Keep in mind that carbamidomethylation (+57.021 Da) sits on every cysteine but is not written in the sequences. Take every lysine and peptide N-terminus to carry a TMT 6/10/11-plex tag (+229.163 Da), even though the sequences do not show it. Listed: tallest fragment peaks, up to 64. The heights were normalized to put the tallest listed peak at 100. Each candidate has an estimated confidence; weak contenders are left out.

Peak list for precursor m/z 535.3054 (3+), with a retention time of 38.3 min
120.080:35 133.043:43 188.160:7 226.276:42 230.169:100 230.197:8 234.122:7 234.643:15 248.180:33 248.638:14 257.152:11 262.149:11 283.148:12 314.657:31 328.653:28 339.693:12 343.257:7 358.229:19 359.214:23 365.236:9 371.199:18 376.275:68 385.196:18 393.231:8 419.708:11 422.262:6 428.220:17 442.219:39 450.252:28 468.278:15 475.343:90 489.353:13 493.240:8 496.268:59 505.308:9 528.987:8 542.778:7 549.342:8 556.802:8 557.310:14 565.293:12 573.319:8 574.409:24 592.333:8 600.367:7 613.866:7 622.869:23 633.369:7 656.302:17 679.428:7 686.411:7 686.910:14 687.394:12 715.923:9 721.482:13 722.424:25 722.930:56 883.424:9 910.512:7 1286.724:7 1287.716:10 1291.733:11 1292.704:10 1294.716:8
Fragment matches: 376.28 = y1 +K, 475.34 = y2 +V, 574.41 = y3 +V, 721.48 = y4 +F, 359.21 = b1 +E, 496.27 = b2 +H, 248.64 = b2²⁺, 656.30 = b3 +C, 328.65 = b3²⁺, 385.20 = b4²⁺ +L, 883.42 = b5 +N, 442.22 = b5²⁺, 565.29 = b7²⁺ +FV, 468.28 = a2, 120.08 = immonium F, 133.04 = immonium C(cam), 230.17 = cleaved tag
Top candidate: EHCLNFVVK
Match confidence: 99%
Calculated mass: 1602.8958 Da
Mass error: -0.9 ppm
Intensity explained: 49%
Protein match: Leucine-zipper-like transcriptional regulator 1 (LZTR1, Q8N653)
Protein positions: 596-604
Protein's organism: Homo sapiens
Measured neutral mass: 1602.894 Da
Residues whose order the peaks leave open: none

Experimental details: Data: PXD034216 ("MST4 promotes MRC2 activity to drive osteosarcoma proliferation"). The sample was prepared from Homo sapiens. The sample: strain: SaOS-2; material: osteosarcoma cells; tmt mix: MST4 overexpression and empty vector control, three replicates each. The enzyme used for digestion was trypsin. Note that the data were acquired on Orbitrap Fusion with HCD fragmentation.